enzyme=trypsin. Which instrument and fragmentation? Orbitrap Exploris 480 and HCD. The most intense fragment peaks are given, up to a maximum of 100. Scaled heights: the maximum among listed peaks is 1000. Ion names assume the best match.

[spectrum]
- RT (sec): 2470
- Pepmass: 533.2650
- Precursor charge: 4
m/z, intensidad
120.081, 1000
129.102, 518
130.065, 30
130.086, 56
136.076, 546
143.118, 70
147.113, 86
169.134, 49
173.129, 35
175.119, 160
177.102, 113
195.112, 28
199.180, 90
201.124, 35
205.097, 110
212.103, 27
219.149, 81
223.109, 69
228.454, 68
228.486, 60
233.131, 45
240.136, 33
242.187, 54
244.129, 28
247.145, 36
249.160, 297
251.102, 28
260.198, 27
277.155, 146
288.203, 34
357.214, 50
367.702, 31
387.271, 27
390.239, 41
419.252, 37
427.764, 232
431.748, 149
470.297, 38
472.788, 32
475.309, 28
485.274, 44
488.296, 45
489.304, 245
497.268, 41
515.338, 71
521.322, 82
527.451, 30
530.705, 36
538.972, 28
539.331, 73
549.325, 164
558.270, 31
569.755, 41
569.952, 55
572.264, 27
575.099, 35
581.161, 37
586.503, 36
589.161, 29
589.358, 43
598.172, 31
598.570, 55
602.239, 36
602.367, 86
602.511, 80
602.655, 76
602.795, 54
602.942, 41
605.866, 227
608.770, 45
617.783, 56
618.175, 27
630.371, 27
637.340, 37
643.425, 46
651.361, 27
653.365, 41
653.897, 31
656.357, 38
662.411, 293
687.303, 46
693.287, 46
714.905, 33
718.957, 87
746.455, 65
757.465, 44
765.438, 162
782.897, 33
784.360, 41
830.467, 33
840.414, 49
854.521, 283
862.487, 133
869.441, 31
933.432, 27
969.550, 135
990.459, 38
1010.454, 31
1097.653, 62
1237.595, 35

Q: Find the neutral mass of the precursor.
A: 2129.031 Da, from (m/z − 1.00728) × 4.

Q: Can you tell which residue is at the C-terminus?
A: Lysine, symbol K.

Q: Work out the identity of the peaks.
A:
mz,ion
120.08,imm(F)
129.10,y1-H2O
130.09,y1-NH3
147.11,y1
177.10,a2
205.10,b2
431.75,y7++
497.27,y8++
651.36,y5-NH3
765.44,y6
782.90,y13++
840.41,y14++
862.49,y7
1237.60,y10

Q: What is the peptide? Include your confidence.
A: FGFVDAQKEDMPPEHVRK, probability 99%
Probably mixed in: YLILKDPNKQVIR [z=3] - y1 175.12, b2 277.16, y2 288.20, y3 387.27, b3 390.24, y5 643.43, y6 757.47, y7 854.52, y8 969.55